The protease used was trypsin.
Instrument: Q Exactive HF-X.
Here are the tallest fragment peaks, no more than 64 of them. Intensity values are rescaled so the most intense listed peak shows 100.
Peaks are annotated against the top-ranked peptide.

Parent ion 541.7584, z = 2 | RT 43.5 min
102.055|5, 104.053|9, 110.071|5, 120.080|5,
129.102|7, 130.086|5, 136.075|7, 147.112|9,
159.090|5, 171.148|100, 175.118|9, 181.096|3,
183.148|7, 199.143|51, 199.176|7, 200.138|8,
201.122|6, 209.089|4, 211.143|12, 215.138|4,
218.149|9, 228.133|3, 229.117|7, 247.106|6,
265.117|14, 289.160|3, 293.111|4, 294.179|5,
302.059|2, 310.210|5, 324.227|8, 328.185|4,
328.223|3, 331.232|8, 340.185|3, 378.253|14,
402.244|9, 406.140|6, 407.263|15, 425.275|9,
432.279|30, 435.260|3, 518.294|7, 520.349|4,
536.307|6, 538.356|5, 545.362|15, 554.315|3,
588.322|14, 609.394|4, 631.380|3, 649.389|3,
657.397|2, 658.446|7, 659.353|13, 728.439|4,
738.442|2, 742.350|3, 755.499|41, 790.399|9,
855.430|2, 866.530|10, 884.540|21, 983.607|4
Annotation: a1 102.055, imm M 104.053, imm Y 136.075, imm W 159.090, y1 175.118, a2 265.117, y2 289.160, b2 293.111, y3 402.244, b3-H2O 406.140, y4 588.322, y5 659.353, y6 790.399
Candidates:
  EYMAWLNR	0.99
PTMs: none
Theoretical neutral mass: 1081.5015 Da
Explained intensity: 17%
Bond coverage: 6 of 7
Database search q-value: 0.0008
Likely interfering peptide: VVEPLITLAK, 2+, precursor 541.84. Ions: y1 147.112, b2 199.143, y2 218.149, b3 328.185, y3 331.232, y4 432.279, y5 545.362, y6 658.446, y7 755.499, y8 884.540, y9 983.607